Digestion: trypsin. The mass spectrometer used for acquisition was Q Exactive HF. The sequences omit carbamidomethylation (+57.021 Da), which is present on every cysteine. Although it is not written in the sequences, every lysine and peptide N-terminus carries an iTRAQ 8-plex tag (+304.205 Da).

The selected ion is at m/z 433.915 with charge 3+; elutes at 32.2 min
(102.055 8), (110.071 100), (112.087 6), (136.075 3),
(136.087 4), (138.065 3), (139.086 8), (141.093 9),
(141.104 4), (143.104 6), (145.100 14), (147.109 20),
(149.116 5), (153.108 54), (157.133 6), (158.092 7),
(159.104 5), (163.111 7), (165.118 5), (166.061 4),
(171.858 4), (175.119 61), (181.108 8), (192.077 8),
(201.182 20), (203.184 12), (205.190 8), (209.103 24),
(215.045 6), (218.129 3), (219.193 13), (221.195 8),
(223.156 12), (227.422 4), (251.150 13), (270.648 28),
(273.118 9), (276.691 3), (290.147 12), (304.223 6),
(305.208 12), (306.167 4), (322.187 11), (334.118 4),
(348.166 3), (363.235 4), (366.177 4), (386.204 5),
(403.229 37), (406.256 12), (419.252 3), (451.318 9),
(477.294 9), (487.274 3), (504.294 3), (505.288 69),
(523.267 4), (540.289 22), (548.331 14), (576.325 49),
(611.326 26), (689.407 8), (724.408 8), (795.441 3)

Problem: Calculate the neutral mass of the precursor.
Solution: 1298.723 Da, i.e. (m/z − 1.00728) × 3.

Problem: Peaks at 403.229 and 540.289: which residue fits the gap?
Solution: Subtraction gives 137.060, which matches the residue mass of histidine (H) (137.059).

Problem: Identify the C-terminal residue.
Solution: Arginine (R)

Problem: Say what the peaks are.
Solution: 175.119 y_1 +R | 290.147 y_2 +D | 403.229 y_3 +L | 540.289 y_4 +H | 270.648 y_4 2+ | 611.326 y_5 +A | 306.167 y_5 2+ | 724.408 y_6 +L | 795.441 y_7 +A | 505.288 b_2 +EA | 576.325 b_3 +A | 689.407 b_4 +L | 158.092 y_1-NH3 | 273.118 y_2-NH3 | 386.204 y_3-NH3 | 523.267 y_4-NH3 | 487.274 b_2-H2O | 406.256 a_1 | 477.294 a_2 | 548.331 a_3 | 181.108 internal AH-CO | 209.103 internal AH | 223.156 internal HL-CO | 251.150 internal HL | 322.187 internal LAH | 366.177 internal HLD | 102.055 Imm-E | 110.071 Imm-H | 112.087 Imm-R-NH3

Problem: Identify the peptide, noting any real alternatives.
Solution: EAALAHLDR, probability 99%